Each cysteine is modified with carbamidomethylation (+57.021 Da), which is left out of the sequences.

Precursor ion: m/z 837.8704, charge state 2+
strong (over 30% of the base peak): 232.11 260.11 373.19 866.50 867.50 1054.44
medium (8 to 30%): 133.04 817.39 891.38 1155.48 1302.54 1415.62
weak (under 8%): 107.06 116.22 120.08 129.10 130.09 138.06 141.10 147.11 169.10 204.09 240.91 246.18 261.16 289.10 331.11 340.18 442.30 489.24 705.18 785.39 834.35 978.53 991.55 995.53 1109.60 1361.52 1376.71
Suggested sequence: CVLFTYGGCQGNGNK (0.99)
Formula: C70H107N21O23S2
Theoretical neutral mass: 1673.7290 Da
Error: -1.6 ppm
Matched intensity: 66%
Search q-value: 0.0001
Precursor neutral mass: 1673.726 Da
Order not shown by the fragments: C1-V2, G8-Q10, G11-G13
Identified fragments: y1 147.11, y2 261.16, y5 489.24, y8 834.35, y9 891.38, y10 1054.44, y11 1155.48, y12 1302.54, y13 1415.62, b2 260.11, b3 373.19, y1-H2O 129.10, y1-NH3 130.09, a1 133.04, a2 232.11, int. CQ 289.10, imm. F 120.08

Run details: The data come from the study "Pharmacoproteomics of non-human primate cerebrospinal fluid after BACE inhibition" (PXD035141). The sample comes from Macaca mulatta. The digestion used trypsin. Data were collected with HCD fragmentation on Q Exactive.